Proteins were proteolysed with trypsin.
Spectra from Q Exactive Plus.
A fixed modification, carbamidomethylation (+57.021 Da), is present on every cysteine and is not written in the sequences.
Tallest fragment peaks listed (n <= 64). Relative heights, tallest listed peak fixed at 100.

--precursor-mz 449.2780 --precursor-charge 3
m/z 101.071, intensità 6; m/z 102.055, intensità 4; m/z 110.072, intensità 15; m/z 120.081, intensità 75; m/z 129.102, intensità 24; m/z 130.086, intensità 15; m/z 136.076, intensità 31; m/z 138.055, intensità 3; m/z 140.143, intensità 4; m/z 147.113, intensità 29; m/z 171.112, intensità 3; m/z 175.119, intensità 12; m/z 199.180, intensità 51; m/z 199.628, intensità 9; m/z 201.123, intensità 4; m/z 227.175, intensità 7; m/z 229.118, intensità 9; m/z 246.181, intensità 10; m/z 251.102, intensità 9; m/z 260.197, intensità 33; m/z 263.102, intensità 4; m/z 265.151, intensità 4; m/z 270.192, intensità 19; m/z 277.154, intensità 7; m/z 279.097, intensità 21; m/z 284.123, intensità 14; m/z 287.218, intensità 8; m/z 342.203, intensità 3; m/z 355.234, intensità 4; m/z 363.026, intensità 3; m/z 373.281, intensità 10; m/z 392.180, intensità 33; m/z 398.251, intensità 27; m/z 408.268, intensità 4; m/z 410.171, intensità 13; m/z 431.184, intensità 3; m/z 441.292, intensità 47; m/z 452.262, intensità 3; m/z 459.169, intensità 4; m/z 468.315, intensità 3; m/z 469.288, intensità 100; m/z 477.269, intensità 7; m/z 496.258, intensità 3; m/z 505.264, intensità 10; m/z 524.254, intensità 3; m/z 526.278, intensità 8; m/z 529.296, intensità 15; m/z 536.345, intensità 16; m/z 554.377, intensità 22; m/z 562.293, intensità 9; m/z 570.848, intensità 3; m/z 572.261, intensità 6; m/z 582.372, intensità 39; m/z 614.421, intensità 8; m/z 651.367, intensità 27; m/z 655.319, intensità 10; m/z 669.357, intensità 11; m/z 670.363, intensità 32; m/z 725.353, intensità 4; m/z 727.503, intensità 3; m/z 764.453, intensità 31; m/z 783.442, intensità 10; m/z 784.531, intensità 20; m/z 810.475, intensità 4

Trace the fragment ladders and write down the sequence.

A precursor at m/z 449.2780 with charge 3+ means a neutral mass of 1344.812 Da.

y series, C-terminal end first, starting from the mass of water plus a proton (19.018):
y1 147.113: +128.095 = K
y2 260.197: +113.084 = L/I
y3 373.281: +113.084 = L/I
y4 536.345: +163.064 = Y
y5 651.367: +115.022 = D
y6 764.453: +113.086 = L/I
MH+ - last y ion: 581.37 = a gap, not read here

b ladder, starting at 1.007 for a proton, read from the N-terminus:
b2 270.192: +269.185 = a gap that fits L/I + R (order open)
b3 398.251: +128.059 = Q
b4 469.288: +71.037 = A
b5 582.372: +113.084 = L/I
b7 810.475: +228.103 = a gap that fits D + L/I, or E + V, or M + P, or N + N (order open)

Reading, N- to C-terminus: [269.185]QALLDYLLK (unresolved stretches are given as masses). Mass does not tell L from I, so L stands for either.

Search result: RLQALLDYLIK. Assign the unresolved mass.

- RL: calculated 269.185, observed 269.185
The peptide's calculated mass is 1344.813 Da.

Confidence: 0.99
Interpreted peaks:
469.288 b(4)
441.292 a(4)
582.372 b(5)
392.180 int. LDY
260.197 y(2)
764.453 y(6)
136.076 Y immonium
147.113 y(1)
398.251 b(3)
651.367 y(5)
129.102 y(1)-18
554.377 a(5)
270.192 b(2)
536.345 y(4)
130.086 y(1)-17
505.264 int. LLDY
373.281 y(3)
199.628 b(3)^2
101.071 Q immonium
810.475 b(7)
342.203 int. LLD
452.262 b(4)-17